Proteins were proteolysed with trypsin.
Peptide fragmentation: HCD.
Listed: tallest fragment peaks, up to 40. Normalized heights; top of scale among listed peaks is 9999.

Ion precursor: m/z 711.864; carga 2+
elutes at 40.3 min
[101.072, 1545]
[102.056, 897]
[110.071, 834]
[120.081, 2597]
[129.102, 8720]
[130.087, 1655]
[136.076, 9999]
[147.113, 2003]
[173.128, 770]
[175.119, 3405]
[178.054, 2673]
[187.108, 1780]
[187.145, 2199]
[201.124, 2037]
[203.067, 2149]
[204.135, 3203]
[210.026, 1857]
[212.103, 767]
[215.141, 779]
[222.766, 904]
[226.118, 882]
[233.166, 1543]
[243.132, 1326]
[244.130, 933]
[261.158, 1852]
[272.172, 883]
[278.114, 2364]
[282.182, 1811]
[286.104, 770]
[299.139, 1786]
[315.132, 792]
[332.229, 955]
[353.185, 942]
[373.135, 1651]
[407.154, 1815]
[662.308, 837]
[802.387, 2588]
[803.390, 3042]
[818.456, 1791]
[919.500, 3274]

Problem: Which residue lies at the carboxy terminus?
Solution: K, that is, lysine.

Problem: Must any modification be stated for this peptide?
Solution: No modification to report.

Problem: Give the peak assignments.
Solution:
147.113,y_1 +K
204.135,y_2 +G
332.229,y_3 +K
818.456,y_7
919.500,y_8 +T
203.067,b_2 +SD
129.102,y_1-H2O
130.087,y_1-NH3
187.108,y_2-NH3
286.104,b_3-H2O
373.135,b_4-H2O

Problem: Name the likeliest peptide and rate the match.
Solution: SDTSLTWNSVKGK (confidence 0.99)